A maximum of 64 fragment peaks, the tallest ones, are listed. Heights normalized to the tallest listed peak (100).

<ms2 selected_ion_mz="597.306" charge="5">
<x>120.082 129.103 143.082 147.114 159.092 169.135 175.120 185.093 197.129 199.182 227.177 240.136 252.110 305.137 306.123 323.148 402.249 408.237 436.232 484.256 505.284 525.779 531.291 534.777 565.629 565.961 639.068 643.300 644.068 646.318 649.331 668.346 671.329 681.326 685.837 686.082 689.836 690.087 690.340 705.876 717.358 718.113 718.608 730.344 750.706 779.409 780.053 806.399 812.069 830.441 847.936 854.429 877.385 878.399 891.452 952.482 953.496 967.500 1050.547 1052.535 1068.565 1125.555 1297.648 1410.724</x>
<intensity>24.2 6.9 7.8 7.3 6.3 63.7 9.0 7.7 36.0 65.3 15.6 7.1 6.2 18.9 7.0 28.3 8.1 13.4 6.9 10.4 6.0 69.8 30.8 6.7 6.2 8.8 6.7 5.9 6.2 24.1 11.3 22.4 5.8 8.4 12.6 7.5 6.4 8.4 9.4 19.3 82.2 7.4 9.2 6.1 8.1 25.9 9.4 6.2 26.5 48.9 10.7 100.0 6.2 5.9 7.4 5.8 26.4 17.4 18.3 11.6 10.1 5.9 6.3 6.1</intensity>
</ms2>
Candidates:
- LLANHPSFSSFSHFLTQTHLADEINR, very strong
Elemental formula: C134H200N38O40
Theoretical neutral mass: 2981.4784 Da
Share of listed intensity explained: 49%
Bonds covered: 16 of 25
Measured neutral mass: 2981.494 Da
Stretches of unproven order: A3-H5, P6-S7, F8-S9, S10-F11, T16-Q17, T18-H19, I24-N25
Matched peaks:
- y1+, 175.120
- y3+, 402.249
- y4+, 531.291
- y5+, 646.318
- y6+, 717.358
- y7+, 830.441
- y9++, 534.777
- y11+, 1297.648
- y11++, 649.331
- y12++, 705.876
- y13++, 779.409
- y14++, 847.936
- y14+++, 565.629
- y15++, 891.452
- y19++, 1125.555
- y19+++, 750.706
- y21+++, 812.069
- b2+, 227.177
- b9+, 967.500
- b9++, 484.256
- y9-H2O+, 1050.547
- a2+, 199.182
- int. PS, 185.093
- int. NH, 252.110
- int. ANH, 323.148
- int. LANH, 436.232
- Imm-F, 120.082
- y14+++ M+1, 565.961

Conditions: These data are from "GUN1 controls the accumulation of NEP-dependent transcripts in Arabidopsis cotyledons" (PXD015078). This sample is of Arabidopsis thaliana origin. Conditions of this sample: strain: Col-0; genotype: wild type; material: seedlings (cotyledons); treatment: lincomycin; time: 6 days after sowing; extract: soluble protein fraction. The digesting enzyme was trypsin. The mass spectrometer was Q Exactive.